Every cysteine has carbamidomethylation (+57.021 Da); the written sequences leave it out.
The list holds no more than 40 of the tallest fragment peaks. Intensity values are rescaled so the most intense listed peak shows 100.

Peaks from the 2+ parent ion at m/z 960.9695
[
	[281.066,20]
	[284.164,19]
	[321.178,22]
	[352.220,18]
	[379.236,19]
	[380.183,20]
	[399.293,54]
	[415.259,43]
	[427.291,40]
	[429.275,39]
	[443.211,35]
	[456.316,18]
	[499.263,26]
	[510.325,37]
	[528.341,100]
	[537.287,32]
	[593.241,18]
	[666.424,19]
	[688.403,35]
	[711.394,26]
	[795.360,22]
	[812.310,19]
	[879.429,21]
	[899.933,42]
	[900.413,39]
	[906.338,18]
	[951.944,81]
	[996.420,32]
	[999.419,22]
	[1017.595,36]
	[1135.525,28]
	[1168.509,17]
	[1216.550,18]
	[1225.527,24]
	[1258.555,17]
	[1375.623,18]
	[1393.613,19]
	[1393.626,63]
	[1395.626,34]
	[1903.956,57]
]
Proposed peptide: VTLLTPAGATGSGGGTSGDSSK 0.85 or something else 0.15
Monoisotopic mass: 1919.9436 Da
Intensity explained: 30%
Bonds covered: 7 of 21
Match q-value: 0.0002
Order not fixed by the main ion series: V1-L4, P6-A7, A9-T10, G11-G13, G14-D19, S20-K22
Fragment annotation:
[
	[281.066,20] unassigned
	[284.164,19] unassigned
	[321.178,22] y3
	[352.220,18] unassigned
	[379.236,19] unassigned
	[380.183,20] unassigned
	[399.293,54] a4
	[415.259,43] unassigned
	[427.291,40] b4
	[429.275,39] unassigned
	[443.211,35] unassigned
	[456.316,18] unassigned
	[499.263,26] unassigned
	[510.325,37] b5-18
	[528.341,100] b5
	[537.287,32] unassigned
	[593.241,18] unassigned
	[666.424,19] unassigned
	[688.403,35] unassigned
	[711.394,26] unassigned
	[795.360,22] y9
	[812.310,19] unassigned
	[879.429,21] unassigned
	[899.933,42] unassigned
	[900.413,39] unassigned
	[906.338,18] unassigned
	[951.944,81] unassigned
	[996.420,32] y12
	[999.419,22] unassigned
	[1017.595,36] unassigned
	[1135.525,28] unassigned
	[1168.509,17] y14
	[1216.550,18] unassigned
	[1225.527,24] y15
	[1258.555,17] unassigned
	[1375.623,18] y17-18
	[1393.613,19] y17
	[1393.626,63] unassigned
	[1395.626,34] unassigned
	[1903.956,57] unassigned
]

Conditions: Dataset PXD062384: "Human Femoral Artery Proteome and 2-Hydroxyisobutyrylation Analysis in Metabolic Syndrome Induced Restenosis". Sample species: Homo sapiens. Digestion protease: trypsin. Acquired on timsTOF Pro. Fragment m/z values are singly charged equivalents where a charge could be assigned, and as recorded otherwise.